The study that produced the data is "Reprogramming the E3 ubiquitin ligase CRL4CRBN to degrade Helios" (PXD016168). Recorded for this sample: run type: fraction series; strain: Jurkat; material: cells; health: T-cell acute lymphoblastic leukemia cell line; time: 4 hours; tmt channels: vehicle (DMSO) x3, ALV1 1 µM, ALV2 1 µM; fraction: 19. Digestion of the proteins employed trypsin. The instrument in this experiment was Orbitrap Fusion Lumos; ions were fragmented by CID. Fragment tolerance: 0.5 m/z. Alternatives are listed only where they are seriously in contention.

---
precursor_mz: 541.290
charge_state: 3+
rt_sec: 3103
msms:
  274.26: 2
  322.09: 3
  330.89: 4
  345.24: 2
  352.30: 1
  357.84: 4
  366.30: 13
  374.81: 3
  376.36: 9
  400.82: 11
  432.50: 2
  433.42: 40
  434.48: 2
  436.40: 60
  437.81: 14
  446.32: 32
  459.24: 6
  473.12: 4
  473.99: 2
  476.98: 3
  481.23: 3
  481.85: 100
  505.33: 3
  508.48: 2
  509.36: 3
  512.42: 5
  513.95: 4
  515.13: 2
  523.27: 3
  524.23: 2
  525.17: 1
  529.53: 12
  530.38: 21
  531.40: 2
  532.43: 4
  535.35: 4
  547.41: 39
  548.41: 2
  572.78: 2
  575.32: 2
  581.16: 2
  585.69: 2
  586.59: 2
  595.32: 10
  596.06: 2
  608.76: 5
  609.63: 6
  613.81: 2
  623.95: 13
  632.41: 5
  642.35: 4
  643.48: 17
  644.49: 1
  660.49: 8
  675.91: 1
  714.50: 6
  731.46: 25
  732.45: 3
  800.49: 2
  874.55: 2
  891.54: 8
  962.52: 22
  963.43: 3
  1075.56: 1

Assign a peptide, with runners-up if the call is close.
[TMT6plex]-C[Carbamidomethyl]NAGVC[Carbamidomethyl]ALNGK[TMT6plex] [confident, 99%]

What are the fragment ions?
376.36: y1
433.42: y2
547.41: y3
660.49: y4
330.89: y4 2+
575.32: b3
632.41: b4
962.52: b7
481.85: b7 2+
1075.56: b8
595.32: b9 2+
623.95: b10 2+
530.38: y3-NH3
643.48: y4-NH3
529.53: b8-H2O 2+
366.30: y5 2+ or b5 2+
446.32: y6 2+ or b6 2+
731.46: b5 or y5
434.48: y2 isotope
531.40: y3-NH3 isotope
548.41: y3 isotope
644.49: y4-NH3 isotope
963.43: b7 isotope

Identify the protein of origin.
Influenza virus NS1A-binding protein (IVNS1ABP, Q9Y6Y0), residues 454 to 464.

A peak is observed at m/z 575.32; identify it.
Peak at m/z 575.32, assigned b3: the first 3 residues (CNA), charge 1+.

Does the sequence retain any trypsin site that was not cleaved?
No site was missed.